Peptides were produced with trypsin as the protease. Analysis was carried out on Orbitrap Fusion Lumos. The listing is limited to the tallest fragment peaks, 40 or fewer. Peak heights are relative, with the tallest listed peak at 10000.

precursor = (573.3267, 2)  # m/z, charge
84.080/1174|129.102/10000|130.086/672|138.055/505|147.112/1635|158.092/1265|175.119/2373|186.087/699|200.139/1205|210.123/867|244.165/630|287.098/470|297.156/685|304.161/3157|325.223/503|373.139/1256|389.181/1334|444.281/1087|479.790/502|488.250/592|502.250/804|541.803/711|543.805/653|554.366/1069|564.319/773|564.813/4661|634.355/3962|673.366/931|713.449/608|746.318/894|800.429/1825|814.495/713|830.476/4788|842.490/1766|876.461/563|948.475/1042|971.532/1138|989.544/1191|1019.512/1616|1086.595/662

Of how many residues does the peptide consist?
Residues: 9.

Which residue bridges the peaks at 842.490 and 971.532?
Here the gap is 129.042, a match for glutamate (E) with its residue mass of 129.043.

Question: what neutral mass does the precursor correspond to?
The calculation (m/z − 1.00728) × 2 returns 1144.639 Da.

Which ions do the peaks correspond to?
- 175.12: y1+ +R
- 304.16: y2+ +E
- 876.46: y7+
- 989.54: y8+ +I
- 713.45: b6+
- 842.49: b7+ +E
- 971.53: b8+ +E
- 158.09: y1-NH3+
- 814.50: a7+
- 564.32: precursor-H2O++
- 564.81: precursor-NH3++
- 84.08: immonium K-NH3

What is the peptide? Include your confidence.
RIAMLKEER - 0.99

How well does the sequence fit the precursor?
m/z calculated: 573.3266. Resulting error: +0.2 ppm.